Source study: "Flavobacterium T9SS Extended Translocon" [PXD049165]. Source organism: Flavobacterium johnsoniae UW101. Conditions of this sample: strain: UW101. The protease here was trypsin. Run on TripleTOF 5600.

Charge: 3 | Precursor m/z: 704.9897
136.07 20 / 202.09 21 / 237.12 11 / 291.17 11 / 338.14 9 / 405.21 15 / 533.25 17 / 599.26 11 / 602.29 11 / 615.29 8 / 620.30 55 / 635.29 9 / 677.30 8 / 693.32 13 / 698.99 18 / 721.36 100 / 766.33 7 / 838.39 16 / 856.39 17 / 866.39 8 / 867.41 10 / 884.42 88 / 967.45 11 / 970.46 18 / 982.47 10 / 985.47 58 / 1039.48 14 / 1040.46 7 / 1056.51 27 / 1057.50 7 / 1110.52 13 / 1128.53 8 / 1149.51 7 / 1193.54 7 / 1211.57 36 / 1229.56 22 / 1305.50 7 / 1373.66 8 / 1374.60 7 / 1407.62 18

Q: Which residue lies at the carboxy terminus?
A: Lysine (K).

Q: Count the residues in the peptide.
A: 20 residues long.

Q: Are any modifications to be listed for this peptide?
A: No, there is none to report.

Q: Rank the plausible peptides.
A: {"SNYPHGTVNSATYTSQNGSK": 0.99}

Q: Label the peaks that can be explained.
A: 202.09: b2, 291.17: y3, 405.21: y4, 599.26: b5, 602.29: y6-H2O, 615.29: b12++, 620.30: y6, 698.99: prec-H2O+++, 721.36: y7, 838.39: b8-H2O, 856.39: b8, 866.39: y8-H2O, 867.41: y8-NH3, 884.42: y8, 967.45: y9-H2O, 970.46: b9, 985.47: y9, 1039.48: b10-H2O, 1040.46: b10-NH3, 1056.51: y10, 1057.50: b10, 1110.52: b11-H2O, 1128.53: b11, 1211.57: b12-H2O, 1229.56: b12, 1374.60: b13-H2O

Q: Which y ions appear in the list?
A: y3, y4, y6, y7, y8, y9 and y10.

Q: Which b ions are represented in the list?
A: b2, b5, b8, b9, b10, b11 and b12.

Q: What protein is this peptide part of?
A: Endonuclease I (Fjoh_4723, A5FAQ0), residues 143 to 162.